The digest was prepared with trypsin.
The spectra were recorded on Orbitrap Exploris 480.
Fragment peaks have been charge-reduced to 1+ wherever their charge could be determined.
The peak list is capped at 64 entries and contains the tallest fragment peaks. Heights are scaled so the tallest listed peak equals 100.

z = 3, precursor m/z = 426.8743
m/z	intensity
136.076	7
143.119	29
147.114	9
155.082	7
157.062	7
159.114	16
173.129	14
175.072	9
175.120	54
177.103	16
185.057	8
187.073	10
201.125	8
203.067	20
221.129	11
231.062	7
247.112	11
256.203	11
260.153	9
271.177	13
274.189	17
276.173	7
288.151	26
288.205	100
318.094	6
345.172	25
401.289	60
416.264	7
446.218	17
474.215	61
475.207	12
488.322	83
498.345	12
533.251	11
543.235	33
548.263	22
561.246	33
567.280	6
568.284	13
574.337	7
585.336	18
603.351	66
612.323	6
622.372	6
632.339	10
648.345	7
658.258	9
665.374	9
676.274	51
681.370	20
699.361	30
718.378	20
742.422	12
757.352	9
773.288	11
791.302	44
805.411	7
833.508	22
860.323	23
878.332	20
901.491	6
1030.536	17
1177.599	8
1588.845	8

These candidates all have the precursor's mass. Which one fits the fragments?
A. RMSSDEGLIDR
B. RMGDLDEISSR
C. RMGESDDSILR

C fits best.

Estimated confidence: secure
Peak labels: 288.205 (y2) | 488.322 (y4) | 603.351 (y5) | 474.215 (b4) | 401.289 (y3) | 175.120 (y1) | 676.274 (b6) | 791.302 (b7) | 561.246 (b5) | 543.235 (b5-H2O) | 288.151 (b2) | 345.172 (b3) | 860.323 (b8-H2O) | 203.067 (int SD) | 878.332 (b8) | 718.378 (y6) | 585.336 (y5-H2O) | 446.218 (a4) | 173.129 (int SI-CO) | 271.177 (y2-NH3) | 533.251 (a5) | 773.288 (b7-H2O) | 187.073 (int GE) | 260.153 (a2) | 175.072 (int SD-CO) | 658.258 (b6-H2O) | 185.057 (int SD-H2O) | 201.125 (int SI) | 231.062 (int DD) | 805.411 (y7) | 318.094 (int SDD)